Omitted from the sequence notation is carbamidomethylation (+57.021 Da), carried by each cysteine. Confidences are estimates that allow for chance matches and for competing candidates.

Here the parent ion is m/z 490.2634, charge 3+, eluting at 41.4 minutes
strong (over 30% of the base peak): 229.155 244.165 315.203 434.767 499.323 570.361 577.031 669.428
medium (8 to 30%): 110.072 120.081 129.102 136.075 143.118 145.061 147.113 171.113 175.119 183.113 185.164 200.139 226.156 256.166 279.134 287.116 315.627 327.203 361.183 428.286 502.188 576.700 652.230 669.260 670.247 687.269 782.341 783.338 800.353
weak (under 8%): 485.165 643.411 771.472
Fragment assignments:
mz,ion
147.113,y1+
244.165,y2+
315.203,y3+
428.286,y4+
499.323,y5+
570.361,y6+
669.428,y7+
145.061,b2+
502.188,b6+
687.269,b9+
800.353,b10+
129.102,y1-H2O+
226.156,y2-H2O+
485.165,b6-NH3+
669.260,b9-H2O+
670.247,b9-NH3+
782.341,b10-H2O+
143.118,internal GL-CO
171.113,internal GL
256.166,internal AAI
327.203,internal GGLV
Putative IDs:
* SGDGANAGGLVAAIAPK, 99%
PTMs: none; Molecular formula: C62H105N19O22; Precursor error: +0.1 ppm; Backbone bonds with an ion: 10 of 16; Neutral mass: 1467.768 Da

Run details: The specimen is from Homo sapiens. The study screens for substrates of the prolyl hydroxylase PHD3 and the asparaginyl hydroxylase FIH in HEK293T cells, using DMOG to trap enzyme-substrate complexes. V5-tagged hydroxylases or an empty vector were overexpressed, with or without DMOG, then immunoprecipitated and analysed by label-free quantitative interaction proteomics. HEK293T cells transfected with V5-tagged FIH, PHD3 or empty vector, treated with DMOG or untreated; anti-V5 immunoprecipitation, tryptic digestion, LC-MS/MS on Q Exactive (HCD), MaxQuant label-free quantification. Conditions of this sample: strain: HEK293T; medium: DMEM with 10% fetal calf serum and 2 mM glutamine; method: Q Exactive, HCD, label-free. Proteins were proteolysed with trypsin. Fragmentation used: HCD.